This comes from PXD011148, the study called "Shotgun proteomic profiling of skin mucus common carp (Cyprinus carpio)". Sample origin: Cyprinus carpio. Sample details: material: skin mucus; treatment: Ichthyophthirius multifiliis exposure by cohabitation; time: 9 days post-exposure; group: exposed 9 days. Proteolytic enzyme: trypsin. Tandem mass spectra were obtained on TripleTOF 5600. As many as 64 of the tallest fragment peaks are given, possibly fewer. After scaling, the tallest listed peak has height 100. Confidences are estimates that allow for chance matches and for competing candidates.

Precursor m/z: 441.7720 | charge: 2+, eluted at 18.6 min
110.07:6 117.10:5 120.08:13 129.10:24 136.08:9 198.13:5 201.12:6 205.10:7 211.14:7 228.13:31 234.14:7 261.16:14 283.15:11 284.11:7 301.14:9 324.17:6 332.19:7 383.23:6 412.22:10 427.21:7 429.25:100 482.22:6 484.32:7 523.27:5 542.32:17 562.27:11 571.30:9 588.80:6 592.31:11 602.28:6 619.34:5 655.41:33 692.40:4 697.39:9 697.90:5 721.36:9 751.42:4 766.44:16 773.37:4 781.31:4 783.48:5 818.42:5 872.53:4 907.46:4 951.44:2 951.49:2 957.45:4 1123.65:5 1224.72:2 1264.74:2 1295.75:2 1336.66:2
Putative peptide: VQIIPANK
Probability: 0.99
Modified residues: none; Chemical formula: C40H71N11O11; Explained intensity: 51%; Bonds covered: 6 of 7; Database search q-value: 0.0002; Precursor neutral mass: 881.529 Da; Residues whose order the peaks leave open: N7-K8
Annotated peaks:
129.10 → y1-H2O
228.13 → b2
261.16 → y2
332.19 → y3
412.22 → y4-NH3
429.25 → y4
542.32 → y5
655.41 → y6
766.44 → y7-NH3
783.48 → y7